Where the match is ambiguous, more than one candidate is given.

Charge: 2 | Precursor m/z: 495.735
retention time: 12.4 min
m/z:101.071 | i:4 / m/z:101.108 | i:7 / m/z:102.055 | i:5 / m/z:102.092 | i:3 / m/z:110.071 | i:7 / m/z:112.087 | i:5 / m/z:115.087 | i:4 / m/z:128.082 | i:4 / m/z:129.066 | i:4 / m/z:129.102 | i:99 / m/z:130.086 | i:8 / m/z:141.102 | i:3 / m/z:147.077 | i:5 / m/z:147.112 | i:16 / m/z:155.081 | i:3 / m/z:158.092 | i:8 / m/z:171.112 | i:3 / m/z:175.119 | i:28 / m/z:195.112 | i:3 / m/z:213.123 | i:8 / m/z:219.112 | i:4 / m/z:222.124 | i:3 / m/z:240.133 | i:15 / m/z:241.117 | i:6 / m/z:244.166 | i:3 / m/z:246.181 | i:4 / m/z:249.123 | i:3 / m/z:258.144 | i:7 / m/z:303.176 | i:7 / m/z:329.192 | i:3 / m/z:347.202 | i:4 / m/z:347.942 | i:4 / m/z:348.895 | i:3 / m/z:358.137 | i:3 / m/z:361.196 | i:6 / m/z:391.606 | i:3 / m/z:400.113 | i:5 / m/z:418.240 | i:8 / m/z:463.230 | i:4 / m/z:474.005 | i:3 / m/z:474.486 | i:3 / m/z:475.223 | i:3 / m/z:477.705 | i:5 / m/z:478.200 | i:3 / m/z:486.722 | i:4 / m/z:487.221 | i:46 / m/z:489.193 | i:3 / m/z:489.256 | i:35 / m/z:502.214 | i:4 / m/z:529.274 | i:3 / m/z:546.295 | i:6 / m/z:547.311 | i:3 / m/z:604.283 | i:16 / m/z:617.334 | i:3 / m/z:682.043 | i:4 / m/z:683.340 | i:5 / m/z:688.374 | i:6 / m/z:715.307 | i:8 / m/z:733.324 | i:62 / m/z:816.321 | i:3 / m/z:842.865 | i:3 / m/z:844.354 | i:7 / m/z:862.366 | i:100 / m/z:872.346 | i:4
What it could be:
1. KEEDQWR	99%
Modifications: none
Calculated mass: 989.4567 Da
Bonds covered: 6 of 6
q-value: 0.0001
Measured neutral mass: 989.455 Da
Interpreted peaks: y_1 +R = 175.119; y_2 +W = 361.196; y_3 +Q = 489.256; y_4 +D = 604.283; y_5 +E = 733.324; y_6 +E = 862.366; b_2 +KE = 258.144; b_4 +ED = 502.214; y_1-NH3 = 158.092; y_5-H2O = 715.307; y_6-H2O = 844.354; b_2-H2O = 240.133; b_2-NH3 = 241.117; a_1 = 101.108; p-NH3++ = 487.221; Q immonium = 101.071; E immonium = 102.055; R-NH3 immonium = 112.087

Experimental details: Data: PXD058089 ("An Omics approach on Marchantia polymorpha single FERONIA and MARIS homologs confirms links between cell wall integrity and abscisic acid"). The sample comes from Marchantia polymorpha. The sample: run type: fraction series; material: thallus with rhizoids; pooled conditions: Tak-1, Tak-2, Mpfer-1, Mpmri-1; extract: strong cation exchange fractionation; fraction: SCX fraction 7. Proteins were cut into peptides with trypsin. Recorded with HCD fragmentation (instrument: Q Exactive Plus).